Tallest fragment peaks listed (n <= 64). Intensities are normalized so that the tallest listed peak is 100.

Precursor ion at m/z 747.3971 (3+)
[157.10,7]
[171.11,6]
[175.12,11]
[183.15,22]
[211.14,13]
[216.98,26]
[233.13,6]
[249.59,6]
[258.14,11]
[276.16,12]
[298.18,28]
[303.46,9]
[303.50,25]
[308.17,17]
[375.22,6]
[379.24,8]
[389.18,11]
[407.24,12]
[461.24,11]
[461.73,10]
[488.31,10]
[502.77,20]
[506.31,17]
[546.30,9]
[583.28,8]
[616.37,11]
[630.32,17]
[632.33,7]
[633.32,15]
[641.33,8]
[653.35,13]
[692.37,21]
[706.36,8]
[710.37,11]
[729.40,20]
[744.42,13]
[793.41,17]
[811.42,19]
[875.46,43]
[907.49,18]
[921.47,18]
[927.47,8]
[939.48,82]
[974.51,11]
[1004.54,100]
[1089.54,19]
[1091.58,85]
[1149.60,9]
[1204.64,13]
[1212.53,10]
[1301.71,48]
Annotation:
276.16: y2
375.22: y3
488.31: y4
616.37: y5
744.42: y6
907.49: y7
1004.54: y8
502.77: y8(2+)
1091.58: y9
546.30: y9(2+)
1204.64: y10
1301.71: y11
171.11: b2
308.17: b3
407.24: b4
506.31: b5
653.35: b6
710.37: b7
811.42: b8
939.48: b9
1149.60: b11
258.14: y2-H2O
793.41: b8-H2O
921.47: b9-H2O
461.24: b9-H2O(2+)
461.73: b9-NH3(2+)
974.51: b18-NH3(2+)
379.24: a4
183.15: PL-CO internal
211.14: PL internal
298.18: PLS internal
389.18: PYQ internal
630.32: PYQQL internal
729.40: PYQQLV internal
Ranking:
1) LGHVVM[Oxidation]GTQPLSPYQQLVEK	99%
Modified residues: oxidation on M6
Error: +1.1 ppm
Matched intensity: 75%
Bonds covered: 17 of 19
Protein match: Eukaryotic translation initiation factor 3 subunit E (eIF3e, O77410)
Taxon: Drosophila melanogaster
Observed mass: 2239.169 Da

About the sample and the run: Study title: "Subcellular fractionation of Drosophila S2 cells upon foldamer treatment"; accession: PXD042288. Organism(s): Drosophila melanogaster. Recorded for this sample: material: cultured cells; medium: Schneider's Drosophila medium; time: 48 h. Enzyme used for proteolysis: trypsin. Measured on Q Exactive HF (HCD).